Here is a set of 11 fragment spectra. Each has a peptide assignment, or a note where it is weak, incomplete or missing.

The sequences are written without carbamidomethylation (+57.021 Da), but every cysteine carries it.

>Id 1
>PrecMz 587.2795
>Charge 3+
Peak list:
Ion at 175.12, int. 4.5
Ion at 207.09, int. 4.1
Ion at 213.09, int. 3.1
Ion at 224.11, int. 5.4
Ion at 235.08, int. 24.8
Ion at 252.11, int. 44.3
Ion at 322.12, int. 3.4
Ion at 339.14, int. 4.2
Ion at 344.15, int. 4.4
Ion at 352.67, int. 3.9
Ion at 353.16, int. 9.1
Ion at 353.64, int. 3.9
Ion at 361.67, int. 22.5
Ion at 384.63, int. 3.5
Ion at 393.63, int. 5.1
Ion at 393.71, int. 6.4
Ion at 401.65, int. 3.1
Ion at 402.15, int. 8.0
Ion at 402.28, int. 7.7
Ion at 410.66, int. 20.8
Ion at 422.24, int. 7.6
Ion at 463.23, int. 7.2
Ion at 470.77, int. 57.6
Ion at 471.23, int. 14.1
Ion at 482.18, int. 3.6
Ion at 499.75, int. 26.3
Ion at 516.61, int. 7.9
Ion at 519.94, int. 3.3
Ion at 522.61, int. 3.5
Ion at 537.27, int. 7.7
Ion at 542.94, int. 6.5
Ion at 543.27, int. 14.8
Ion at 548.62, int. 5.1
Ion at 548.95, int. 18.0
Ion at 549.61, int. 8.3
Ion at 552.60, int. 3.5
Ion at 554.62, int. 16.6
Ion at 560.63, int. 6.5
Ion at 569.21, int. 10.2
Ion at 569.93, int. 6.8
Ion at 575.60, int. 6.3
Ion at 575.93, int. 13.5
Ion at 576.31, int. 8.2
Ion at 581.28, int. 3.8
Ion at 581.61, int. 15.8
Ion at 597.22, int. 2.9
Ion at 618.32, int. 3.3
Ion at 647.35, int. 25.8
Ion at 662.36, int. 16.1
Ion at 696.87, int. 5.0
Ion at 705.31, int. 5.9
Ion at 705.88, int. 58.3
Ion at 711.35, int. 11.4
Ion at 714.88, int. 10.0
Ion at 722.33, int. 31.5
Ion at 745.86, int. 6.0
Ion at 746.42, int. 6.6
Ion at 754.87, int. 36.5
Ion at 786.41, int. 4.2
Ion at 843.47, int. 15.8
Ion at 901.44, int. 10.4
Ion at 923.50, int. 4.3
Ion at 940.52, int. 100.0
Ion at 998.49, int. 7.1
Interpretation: NHSGS(+79.97)RTPPVALNSSR 55% or NHSGSRT(+79.97)PPVALNSSR 45%
Fragment matches, assuming the first: 175.12: y1, 224.11: a2, 235.08: b2-NH3, 252.11: b2, 322.12: b3-NH3, 339.14: b3, 361.67: b7-H3PO4²⁺, 401.65: b7-H2O²⁺, 402.15: b7-NH3²⁺, 410.66: b7²⁺, 422.24: y8²⁺, 463.23: y4, 470.77: y9²⁺, 482.18: internal GS(+79.97)RT, 554.62: precursor-H3PO4³⁺, 576.31: y5, 581.28: precursor-H2O³⁺, 581.61: precursor-NH3³⁺, 647.35: y6, 662.36: y13-H3PO4²⁺, 705.88: y14-H3PO4²⁺, 711.35: y13²⁺, 722.33: b7-H3PO4, 745.86: y14-H2O²⁺, 746.42: y7, 754.87: y14²⁺, 843.47: y8, 923.50: y9-NH3, 940.52: y9

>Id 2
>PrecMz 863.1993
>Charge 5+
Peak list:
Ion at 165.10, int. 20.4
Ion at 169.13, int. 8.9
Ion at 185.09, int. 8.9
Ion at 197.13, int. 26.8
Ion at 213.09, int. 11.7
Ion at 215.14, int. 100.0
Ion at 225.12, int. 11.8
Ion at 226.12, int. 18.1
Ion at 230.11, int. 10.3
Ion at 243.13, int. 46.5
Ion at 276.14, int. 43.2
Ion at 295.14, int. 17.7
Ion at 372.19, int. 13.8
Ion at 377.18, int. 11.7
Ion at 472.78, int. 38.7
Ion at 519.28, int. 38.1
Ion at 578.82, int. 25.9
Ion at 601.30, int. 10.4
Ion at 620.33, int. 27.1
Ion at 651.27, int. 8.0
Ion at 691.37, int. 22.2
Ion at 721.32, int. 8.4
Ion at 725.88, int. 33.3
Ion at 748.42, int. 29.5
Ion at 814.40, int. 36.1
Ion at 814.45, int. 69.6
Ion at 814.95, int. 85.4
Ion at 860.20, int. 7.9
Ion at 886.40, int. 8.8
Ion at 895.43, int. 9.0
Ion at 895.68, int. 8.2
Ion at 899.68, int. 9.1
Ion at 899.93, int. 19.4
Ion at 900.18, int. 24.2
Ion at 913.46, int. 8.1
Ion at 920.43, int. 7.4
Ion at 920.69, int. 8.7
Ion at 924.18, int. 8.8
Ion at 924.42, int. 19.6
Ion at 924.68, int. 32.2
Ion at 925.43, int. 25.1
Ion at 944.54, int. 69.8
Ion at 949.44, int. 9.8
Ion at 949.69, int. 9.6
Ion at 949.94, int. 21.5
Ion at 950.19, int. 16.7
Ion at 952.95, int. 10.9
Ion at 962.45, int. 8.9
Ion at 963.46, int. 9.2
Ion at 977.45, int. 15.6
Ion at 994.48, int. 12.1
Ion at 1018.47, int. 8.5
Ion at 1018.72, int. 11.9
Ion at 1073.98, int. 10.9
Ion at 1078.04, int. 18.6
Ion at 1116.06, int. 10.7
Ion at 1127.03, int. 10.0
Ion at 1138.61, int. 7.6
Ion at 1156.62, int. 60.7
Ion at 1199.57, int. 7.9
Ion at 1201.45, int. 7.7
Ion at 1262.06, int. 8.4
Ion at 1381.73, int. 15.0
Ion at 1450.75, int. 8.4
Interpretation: no peptide assigned

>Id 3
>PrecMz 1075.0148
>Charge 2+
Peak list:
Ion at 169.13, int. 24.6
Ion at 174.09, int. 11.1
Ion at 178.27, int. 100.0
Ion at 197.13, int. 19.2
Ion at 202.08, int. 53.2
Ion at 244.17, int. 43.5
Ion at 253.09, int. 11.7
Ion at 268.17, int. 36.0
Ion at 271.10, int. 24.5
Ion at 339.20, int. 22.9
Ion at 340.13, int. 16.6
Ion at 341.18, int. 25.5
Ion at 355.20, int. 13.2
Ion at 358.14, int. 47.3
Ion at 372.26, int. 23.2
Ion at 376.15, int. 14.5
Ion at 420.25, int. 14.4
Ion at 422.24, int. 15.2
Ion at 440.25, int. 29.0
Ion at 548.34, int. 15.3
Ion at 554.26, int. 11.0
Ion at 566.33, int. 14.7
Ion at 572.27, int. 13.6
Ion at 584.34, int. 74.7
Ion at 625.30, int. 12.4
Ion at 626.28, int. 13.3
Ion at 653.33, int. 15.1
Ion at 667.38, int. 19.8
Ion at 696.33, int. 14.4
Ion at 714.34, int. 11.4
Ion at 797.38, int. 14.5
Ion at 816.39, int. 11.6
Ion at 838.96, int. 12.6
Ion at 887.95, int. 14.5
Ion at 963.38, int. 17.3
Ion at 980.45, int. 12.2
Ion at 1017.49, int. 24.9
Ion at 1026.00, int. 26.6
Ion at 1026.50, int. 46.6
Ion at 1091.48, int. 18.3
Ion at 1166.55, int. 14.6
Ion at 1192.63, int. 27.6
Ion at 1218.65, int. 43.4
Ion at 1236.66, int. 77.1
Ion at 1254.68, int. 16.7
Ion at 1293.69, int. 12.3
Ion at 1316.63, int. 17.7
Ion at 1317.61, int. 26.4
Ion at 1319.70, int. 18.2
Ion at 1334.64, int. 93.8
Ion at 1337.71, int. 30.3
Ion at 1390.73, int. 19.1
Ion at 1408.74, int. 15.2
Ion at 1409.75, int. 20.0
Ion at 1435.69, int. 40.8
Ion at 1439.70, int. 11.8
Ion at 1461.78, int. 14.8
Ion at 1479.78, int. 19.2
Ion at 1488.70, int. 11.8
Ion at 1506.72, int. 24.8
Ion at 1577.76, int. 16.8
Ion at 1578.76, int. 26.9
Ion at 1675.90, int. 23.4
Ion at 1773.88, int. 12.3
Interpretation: NSSSPVAATPASVNTT(+79.97)PDKPK 95%
Cleavages seen: 11 of 20
Fragment matches: 169.13: internal PV-CO, 174.09: a2, 197.13: internal PV, 202.08: b2, 244.17: y2, 268.17: internal PVA, 271.10: b3-H2O, 339.20: internal PVAA, 341.18: internal PDK, 355.20: internal SPVA, 358.14: b4-H2O, 372.26: y3, 376.15: b4, 440.25: internal PVAAT, 554.26: b6-H2O, 566.33: y5-H2O, 572.27: b6, 584.34: y5, 625.30: b7-H2O, 626.28: b7-NH3, 667.38: y6-H3PO4, 696.33: b8-H2O, 714.34: b8, 797.38: b9-H2O, 980.45: y8, 1166.55: y10, 1236.66: y12-H3PO4, 1316.63: y12-H2O, 1317.61: y12-NH3, 1334.64: y12, 1337.71: y13-H3PO4, 1408.74: y14-H3PO4, 1409.75: y14-H3PO4 13C, 1435.69: y13, 1479.78: y15-H3PO4, 1506.72: y14, 1577.76: y15, 1578.76: y15 13C, 1675.90: y17-H3PO4, 1773.88: y17

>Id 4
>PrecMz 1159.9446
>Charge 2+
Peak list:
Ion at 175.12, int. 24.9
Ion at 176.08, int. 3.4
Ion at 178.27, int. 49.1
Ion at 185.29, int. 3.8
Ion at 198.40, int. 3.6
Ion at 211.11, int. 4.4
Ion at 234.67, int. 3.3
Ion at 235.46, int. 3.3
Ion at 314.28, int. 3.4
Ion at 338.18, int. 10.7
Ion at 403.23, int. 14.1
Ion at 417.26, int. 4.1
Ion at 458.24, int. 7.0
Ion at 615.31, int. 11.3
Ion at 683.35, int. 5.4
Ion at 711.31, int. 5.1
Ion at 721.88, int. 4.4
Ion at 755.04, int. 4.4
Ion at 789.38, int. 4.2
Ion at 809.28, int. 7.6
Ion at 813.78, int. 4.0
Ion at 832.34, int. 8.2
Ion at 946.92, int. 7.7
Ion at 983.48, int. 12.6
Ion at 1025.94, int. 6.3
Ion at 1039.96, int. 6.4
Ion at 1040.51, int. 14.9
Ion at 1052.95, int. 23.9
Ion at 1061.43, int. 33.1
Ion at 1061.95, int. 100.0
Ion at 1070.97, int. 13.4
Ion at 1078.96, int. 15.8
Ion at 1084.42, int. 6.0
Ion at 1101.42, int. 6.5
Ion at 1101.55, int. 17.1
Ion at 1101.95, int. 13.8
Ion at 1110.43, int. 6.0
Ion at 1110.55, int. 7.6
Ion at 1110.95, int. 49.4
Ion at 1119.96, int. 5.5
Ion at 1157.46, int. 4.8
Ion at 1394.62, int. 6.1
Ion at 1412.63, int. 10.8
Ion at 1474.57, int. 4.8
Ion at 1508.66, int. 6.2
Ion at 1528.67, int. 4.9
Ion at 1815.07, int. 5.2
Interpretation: unidentified

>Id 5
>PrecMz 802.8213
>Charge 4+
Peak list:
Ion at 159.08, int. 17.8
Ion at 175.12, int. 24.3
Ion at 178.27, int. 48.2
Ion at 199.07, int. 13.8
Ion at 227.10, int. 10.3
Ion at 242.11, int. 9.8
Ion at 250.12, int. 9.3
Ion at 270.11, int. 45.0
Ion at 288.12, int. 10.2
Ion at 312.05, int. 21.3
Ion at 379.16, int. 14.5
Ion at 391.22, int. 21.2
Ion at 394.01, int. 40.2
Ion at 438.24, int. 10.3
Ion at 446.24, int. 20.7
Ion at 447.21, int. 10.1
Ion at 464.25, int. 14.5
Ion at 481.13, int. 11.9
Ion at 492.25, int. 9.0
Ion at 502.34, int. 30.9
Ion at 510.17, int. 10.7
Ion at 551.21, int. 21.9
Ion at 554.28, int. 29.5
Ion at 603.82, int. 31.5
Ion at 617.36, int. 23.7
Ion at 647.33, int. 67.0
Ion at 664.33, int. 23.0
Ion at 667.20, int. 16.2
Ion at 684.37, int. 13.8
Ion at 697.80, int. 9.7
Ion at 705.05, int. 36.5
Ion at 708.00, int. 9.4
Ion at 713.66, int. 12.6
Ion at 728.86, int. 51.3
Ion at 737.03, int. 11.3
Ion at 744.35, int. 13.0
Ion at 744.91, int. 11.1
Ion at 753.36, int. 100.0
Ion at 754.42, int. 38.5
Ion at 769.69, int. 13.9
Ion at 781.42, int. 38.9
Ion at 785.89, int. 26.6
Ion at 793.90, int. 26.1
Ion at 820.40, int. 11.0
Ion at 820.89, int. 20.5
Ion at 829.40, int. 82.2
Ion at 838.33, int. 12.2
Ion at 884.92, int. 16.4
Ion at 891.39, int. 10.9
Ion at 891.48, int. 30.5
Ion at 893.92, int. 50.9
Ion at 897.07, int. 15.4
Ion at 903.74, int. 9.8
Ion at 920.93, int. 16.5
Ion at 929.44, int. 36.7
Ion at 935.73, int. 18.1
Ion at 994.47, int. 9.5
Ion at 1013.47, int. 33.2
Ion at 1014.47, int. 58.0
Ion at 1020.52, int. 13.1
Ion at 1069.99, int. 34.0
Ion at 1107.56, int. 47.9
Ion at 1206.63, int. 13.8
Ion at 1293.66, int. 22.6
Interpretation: GTEPS(+79.97)TDGETS(+79.97)EAESNYSVSEHHDTILR 20% or GTEPS(+79.97)TDGET(+79.97)SEAESNYSVSEHHDTILR 20% or GTEPS(+79.97)T(+79.97)DGETSEAESNYSVSEHHDTILR 15% or GTEPST(+79.97)DGETS(+79.97)EAESNYSVSEHHDTILR 15% or none of these 30%
Fragment matches, assuming the first: 159.08: b2, 175.12: y1, 227.10: internal EP, 270.11: b3-H2O, 288.12: b3, 446.24: y7²⁺, 481.13: internal PS(+79.97)TD, 502.34: y4, 554.28: y9²⁺, 603.82: y10²⁺, 617.36: y5, 647.33: y11²⁺, 667.20: internal PS(+79.97)TDGE, 728.86: y12²⁺, 754.42: y6, 785.89: y13²⁺, 820.40: y14-H2O²⁺, 820.89: y14-NH3²⁺, 829.40: y14²⁺, 884.92: y15-H2O²⁺, 891.48: y7, 893.92: y15²⁺, 920.93: y16-NH3²⁺, 929.44: y16²⁺, 1020.52: y8, 1107.56: y9, 1206.63: y10, 1293.66: y11

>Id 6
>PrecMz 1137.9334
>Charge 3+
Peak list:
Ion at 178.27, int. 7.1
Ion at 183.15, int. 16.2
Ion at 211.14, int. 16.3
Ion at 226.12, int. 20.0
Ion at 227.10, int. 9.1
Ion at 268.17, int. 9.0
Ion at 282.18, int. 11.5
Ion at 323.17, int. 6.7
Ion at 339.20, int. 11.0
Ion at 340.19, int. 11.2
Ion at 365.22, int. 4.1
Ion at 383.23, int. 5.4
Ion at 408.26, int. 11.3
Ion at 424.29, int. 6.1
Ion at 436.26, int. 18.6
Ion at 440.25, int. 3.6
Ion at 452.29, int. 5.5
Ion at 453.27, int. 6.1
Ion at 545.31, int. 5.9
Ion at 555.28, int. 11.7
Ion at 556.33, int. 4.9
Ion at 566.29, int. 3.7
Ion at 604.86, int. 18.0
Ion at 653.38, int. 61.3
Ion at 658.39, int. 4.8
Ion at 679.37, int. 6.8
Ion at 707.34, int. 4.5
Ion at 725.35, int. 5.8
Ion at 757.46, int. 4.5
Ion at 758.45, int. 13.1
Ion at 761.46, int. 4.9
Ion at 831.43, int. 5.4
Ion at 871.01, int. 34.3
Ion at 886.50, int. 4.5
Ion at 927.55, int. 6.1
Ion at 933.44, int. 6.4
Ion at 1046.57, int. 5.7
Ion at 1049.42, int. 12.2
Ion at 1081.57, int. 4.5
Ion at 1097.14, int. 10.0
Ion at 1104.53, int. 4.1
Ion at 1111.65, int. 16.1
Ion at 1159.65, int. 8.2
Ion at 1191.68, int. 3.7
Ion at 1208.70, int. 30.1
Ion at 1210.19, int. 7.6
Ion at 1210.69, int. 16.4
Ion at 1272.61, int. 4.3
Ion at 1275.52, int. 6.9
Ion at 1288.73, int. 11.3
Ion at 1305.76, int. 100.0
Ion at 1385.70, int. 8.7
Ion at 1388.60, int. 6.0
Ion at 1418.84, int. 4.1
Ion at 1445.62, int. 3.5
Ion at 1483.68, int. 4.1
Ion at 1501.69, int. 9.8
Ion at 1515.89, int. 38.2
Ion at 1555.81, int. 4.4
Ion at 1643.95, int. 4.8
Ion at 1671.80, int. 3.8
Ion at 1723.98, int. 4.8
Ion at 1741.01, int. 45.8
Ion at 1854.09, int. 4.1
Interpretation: GIPLATGDTS(+79.97)PEPELLPGAPLPPPKEVINGNIK 80% or GIPLATGDT(+79.97)SPEPELLPGAPLPPPKEVINGNIK 10% or GIPLAT(+79.97)GDTSPEPELLPGAPLPPPKEVINGNIK 10%
Fragment matches, assuming the first: 183.15: internal IP-CO, 211.14: internal IP, 226.12: internal PGA, 227.10: internal PE, 268.17: b3, 282.18: internal PLA, 323.17: internal PGAP, 339.20: internal LPGA, 340.19: internal PEL, 383.23: internal PLAT, 424.29: a5, 436.26: internal PGAPL, 440.25: internal PLATG, 452.29: b5, 453.27: internal PELL, 545.31: y5, 555.28: internal PLATGD, 556.33: y10²⁺, 566.29: internal PEPEL, 604.86: y11²⁺, 653.38: y12²⁺, 658.39: y6, 679.37: internal PEPELL, 757.46: y7, 758.45: y14²⁺, 871.01: y17²⁺, 886.50: y8, 927.55: y18²⁺, 1097.14: y21²⁺, 1111.65: y10, 1191.68: y11-NH3, 1208.70: y11, 1210.19: y23²⁺, 1210.69: y23²⁺ 13C, 1288.73: y12-NH3, 1305.76: y12, 1418.84: y13, 1445.62: b14, 1515.89: y14, 1643.95: y16, 1671.80: b16, 1723.98: y17-NH3, 1741.01: y17, 1854.09: y18

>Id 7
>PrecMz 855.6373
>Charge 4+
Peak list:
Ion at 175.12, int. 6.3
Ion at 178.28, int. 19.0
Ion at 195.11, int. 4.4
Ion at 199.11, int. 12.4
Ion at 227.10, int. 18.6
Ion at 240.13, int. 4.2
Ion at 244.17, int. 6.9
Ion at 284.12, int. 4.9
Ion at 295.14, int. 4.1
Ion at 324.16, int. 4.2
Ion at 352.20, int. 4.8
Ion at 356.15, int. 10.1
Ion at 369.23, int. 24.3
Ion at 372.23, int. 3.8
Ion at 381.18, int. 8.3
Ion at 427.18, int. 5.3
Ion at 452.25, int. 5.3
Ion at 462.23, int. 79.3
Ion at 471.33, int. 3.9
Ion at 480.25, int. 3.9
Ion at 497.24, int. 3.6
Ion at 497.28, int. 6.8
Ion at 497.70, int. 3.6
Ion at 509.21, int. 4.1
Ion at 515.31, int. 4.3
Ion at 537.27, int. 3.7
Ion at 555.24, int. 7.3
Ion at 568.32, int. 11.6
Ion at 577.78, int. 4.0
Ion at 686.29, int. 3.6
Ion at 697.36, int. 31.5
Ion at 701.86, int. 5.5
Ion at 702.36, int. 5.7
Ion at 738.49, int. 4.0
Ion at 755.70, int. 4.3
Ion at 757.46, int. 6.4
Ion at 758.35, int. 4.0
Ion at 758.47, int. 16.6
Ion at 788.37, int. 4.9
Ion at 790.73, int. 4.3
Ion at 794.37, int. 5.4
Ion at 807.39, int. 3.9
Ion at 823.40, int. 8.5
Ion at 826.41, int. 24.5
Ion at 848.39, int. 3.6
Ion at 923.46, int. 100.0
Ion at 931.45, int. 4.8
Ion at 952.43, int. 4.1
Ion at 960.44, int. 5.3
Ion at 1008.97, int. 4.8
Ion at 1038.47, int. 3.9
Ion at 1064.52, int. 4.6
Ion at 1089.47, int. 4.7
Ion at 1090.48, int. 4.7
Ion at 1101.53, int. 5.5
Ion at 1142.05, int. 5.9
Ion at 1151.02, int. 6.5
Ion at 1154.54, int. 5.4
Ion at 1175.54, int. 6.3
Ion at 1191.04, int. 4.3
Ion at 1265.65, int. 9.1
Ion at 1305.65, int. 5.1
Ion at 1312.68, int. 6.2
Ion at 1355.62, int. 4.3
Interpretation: unknown

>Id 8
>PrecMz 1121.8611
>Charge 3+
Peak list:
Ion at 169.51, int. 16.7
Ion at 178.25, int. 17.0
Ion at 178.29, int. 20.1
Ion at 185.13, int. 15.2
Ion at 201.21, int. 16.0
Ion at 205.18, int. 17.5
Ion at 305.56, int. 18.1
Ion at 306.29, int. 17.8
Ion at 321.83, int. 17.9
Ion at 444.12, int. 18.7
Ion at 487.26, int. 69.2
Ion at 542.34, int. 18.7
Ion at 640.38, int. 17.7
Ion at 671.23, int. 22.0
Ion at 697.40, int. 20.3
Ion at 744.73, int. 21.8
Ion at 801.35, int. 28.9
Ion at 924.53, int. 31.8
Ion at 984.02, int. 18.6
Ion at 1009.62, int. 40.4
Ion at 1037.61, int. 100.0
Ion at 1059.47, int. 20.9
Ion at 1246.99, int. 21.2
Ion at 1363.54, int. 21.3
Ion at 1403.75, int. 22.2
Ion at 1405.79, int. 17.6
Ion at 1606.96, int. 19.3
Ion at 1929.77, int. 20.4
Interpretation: unknown

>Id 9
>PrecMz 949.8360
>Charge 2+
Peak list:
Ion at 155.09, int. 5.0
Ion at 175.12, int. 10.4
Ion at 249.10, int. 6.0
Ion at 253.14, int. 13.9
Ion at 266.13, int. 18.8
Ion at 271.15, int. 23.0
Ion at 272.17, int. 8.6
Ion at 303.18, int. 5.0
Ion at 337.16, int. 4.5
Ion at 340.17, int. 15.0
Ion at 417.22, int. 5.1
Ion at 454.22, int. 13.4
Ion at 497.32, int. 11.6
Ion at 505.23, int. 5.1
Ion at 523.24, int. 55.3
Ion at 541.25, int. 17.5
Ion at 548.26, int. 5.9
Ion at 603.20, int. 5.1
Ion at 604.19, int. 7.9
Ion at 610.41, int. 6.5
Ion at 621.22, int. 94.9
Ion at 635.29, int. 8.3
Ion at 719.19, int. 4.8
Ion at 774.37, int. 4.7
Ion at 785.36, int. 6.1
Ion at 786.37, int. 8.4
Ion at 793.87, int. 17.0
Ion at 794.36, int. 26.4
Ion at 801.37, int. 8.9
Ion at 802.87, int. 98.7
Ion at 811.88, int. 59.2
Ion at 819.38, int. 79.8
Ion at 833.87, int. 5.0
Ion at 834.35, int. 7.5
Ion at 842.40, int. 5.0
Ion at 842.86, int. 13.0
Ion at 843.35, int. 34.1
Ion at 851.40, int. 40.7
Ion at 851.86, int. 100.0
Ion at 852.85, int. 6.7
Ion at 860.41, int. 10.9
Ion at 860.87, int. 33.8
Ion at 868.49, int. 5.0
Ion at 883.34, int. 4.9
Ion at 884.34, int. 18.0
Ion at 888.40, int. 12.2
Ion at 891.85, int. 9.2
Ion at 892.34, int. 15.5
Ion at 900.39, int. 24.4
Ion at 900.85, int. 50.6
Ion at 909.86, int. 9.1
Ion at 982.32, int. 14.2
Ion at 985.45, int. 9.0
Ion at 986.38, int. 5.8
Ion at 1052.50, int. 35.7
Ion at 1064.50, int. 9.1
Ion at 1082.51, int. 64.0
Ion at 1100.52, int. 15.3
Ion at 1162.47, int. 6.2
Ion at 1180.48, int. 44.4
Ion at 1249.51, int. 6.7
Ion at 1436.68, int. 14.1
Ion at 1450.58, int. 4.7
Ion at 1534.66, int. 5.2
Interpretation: RNS(+79.97)NS(+79.97)PPS(+79.97)PSSMNQR 98%
Cleavages seen: 9 of 14
Fragment matches: 175.12: y1, 253.14: b2-H2O, 271.15: b2, 303.18: y2, 340.17: b3-H3PO4, 417.22: y3, 454.22: b4-H3PO4, 548.26: y4, 621.22: b5-H3PO4, 635.29: y5, 719.19: b5, 801.37: y7-H2O, 819.38: y7, 888.40: y8-H3PO4, 900.85: precursor-H3PO4²⁺, 982.32: b8-H3PO4, 985.45: y9-H3PO4, 986.38: y8, 1082.51: y10-H3PO4, 1162.47: y10-H2O, 1180.48: y10, 1249.51: y11-H3PO4

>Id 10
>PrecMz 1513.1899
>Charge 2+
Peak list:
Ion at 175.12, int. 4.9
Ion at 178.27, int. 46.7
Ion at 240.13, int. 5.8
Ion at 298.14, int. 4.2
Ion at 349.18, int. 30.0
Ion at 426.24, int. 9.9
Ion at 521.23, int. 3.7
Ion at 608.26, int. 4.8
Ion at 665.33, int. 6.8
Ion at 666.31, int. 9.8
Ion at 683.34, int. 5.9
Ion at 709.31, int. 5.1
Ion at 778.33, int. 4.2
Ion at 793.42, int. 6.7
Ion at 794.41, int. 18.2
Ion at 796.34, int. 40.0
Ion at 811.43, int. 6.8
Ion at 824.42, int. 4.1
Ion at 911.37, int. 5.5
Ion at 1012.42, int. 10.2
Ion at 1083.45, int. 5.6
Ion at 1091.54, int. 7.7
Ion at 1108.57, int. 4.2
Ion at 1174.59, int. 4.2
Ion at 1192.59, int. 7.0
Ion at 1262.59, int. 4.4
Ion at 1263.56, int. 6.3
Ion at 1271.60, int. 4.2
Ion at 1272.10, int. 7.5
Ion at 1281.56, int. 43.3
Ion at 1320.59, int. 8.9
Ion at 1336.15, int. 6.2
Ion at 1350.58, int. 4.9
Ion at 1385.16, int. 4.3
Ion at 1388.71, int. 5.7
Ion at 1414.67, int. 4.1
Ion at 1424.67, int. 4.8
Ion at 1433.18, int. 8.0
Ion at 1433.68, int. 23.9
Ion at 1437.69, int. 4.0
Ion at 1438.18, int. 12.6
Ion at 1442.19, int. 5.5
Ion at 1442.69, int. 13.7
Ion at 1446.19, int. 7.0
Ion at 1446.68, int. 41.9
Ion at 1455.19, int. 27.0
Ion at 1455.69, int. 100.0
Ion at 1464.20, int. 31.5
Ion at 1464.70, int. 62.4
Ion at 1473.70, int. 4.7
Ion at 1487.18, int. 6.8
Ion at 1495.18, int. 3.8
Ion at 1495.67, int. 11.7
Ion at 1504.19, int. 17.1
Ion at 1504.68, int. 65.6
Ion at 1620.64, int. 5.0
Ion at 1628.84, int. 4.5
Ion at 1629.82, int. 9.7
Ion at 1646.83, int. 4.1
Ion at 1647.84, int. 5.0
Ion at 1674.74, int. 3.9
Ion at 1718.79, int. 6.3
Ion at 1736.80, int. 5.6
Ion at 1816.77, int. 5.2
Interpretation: QEKPAEKPAETPVATS(+79.97)PTATDSTSGDSSR 98%
Cleavages seen: 16 of 28
Fragment matches: 175.12: y1, 298.14: internal PAE, 349.18: y3, 426.24: internal EKPA, 521.23: y5, 608.26: y6, 665.33: b6-H2O, 666.31: b6-NH3, 683.34: b6, 709.31: y7, 778.33: y8-H2O, 793.42: b7-H2O, 794.41: b7-NH3, 796.34: y8, 811.43: b7, 911.37: y9, 1012.42: y10, 1083.45: y11, 1091.54: b10-NH3, 1108.57: b10, 1192.59: b11-NH3, 1271.60: y26-H3PO4²⁺, 1272.10: y26-H3PO4²⁺ 13C, 1281.56: y13, 1320.59: y26²⁺, 1350.58: y14-H3PO4, 1388.71: b13-NH3, 1464.20: precursor-H3PO4²⁺, 1464.70: precursor-H3PO4²⁺ 13C, 1504.19: precursor-H2O²⁺, 1504.68: precursor-NH3²⁺, 1620.64: y16, 1646.83: b16-H3PO4, 1647.84: b16-H3PO4 13C, 1718.79: y18-H3PO4, 1816.77: y18

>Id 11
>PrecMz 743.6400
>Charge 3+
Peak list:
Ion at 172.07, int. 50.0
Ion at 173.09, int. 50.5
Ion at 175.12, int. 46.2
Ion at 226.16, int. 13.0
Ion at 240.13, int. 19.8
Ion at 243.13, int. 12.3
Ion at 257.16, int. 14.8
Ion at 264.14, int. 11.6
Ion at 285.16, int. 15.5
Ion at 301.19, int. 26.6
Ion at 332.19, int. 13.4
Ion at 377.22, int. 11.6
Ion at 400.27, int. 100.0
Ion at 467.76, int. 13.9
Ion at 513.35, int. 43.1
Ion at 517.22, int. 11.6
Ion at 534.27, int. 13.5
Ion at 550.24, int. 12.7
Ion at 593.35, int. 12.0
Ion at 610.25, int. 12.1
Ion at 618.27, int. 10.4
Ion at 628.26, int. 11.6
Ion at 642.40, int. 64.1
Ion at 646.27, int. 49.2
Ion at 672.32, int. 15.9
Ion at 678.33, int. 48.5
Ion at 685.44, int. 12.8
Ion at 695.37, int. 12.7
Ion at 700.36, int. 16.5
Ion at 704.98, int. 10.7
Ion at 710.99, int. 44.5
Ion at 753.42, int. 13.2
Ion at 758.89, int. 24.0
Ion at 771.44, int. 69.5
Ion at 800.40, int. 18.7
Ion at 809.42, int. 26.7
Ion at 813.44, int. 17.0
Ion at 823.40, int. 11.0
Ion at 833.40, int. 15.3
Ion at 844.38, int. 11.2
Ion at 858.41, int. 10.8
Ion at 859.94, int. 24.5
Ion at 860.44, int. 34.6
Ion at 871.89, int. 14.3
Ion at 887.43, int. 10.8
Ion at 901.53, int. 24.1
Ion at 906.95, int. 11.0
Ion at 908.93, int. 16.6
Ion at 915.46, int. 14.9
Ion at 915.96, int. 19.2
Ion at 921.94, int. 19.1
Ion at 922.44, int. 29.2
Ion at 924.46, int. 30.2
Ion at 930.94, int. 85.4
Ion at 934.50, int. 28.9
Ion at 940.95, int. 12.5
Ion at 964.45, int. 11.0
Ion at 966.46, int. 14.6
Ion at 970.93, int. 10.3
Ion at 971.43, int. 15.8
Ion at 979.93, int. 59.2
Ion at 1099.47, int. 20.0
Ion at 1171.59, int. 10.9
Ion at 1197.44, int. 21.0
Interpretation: TASETRS(+79.97)EGS(+79.97)EYEEIPKR 55% or TASET(+79.97)RSEGS(+79.97)EYEEIPKR 25% or TAS(+79.97)ETRSEGS(+79.97)EYEEIPKR 10% or TASET(+79.97)RS(+79.97)EGSEYEEIPKR 5%
Fragment matches, assuming the first: 173.09: b2, 175.12: y1, 377.22: y6-H2O²⁺, 400.27: y3, 467.76: y7²⁺, 513.35: y4, 642.40: y5, 710.99: precursor-H3PO4³⁺, 753.42: y6-H2O, 771.44: y6, 844.38: b8-H3PO4, 871.89: y14-H3PO4²⁺, 934.50: y7, 979.93: y16-H3PO4²⁺, 1197.44: b11-H3PO4

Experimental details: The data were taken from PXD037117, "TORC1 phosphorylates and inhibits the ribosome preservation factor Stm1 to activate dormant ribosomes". Species in the dataset: Saccharomyces cerevisiae and Homo sapiens. Mass spectrometer: Orbitrap Fusion Lumos.